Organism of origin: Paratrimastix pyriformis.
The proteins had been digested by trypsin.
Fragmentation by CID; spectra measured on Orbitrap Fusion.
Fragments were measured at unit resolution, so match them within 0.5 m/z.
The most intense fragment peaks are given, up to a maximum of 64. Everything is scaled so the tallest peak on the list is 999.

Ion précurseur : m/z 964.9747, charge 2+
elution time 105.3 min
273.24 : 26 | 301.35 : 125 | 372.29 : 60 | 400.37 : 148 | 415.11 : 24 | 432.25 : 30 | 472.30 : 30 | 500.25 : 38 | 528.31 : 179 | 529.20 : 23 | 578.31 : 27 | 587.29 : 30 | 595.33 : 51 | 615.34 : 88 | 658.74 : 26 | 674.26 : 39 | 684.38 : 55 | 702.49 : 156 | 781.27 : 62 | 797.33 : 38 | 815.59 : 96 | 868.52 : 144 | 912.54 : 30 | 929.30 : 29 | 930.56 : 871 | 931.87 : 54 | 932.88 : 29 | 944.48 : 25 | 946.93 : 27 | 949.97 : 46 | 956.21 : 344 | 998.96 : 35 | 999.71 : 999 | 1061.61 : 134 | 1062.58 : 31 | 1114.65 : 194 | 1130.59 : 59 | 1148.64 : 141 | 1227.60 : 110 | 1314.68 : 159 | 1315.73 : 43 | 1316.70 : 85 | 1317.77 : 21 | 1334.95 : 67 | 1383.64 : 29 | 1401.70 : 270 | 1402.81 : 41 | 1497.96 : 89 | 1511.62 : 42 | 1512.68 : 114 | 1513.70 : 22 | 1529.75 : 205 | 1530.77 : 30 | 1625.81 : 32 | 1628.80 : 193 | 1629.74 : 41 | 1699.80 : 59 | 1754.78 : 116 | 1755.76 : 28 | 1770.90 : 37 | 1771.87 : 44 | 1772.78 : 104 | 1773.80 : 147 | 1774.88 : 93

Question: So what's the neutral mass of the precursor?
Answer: It comes to 1927.935 Da, via (m/z − 1.00728) × 2.

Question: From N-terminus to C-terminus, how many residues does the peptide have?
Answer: Number of residues: 14.

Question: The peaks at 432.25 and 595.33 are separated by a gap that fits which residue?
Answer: Peak-to-peak difference 163.08; matches tyrosine (Y), residue mass 163.06.

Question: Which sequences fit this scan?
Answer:
#1 [+229.1629]-AVQSSIDMSWYQER	0.99

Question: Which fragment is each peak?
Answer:
* 273.24 = a1
* 301.35 = b1
* 372.29 = a2
* 400.37 = b2
* 432.25 = y3
* 528.31 = b3
* 529.20 = b3 13C
* 578.31 = y4-NH3
* 595.33 = y4
* 615.34 = b4
* 684.38 = b5-H2O
* 702.49 = b5
* 815.59 = b6
* 868.52 = y6
* 912.54 = b7-H2O
* 930.56 = b7
* 956.21 = p-H2O(2+)
* 999.71 = y7
* 1061.61 = b8
* 1062.58 = b8 13C
* 1114.65 = y8
* 1130.59 = b9-H2O
* 1148.64 = b9
* 1227.60 = y9
* 1314.68 = y10
* 1315.73 = y10 13C
* 1316.70 = b10-H2O
* 1383.64 = y11-H2O
* 1401.70 = y11
* 1402.81 = y11 13C
* 1497.96 = b11
* 1512.68 = y12-NH3
* 1513.70 = y12-NH3 13C
* 1529.75 = y12
* 1530.77 = y12 13C
* 1625.81 = b12
* 1628.80 = y13
* 1629.74 = y13 13C
* 1754.78 = b13
* 1755.76 = b13 13C

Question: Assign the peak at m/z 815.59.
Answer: m/z 815.59, ion b6, the first 6 residues (AVQSSI), charge 1+.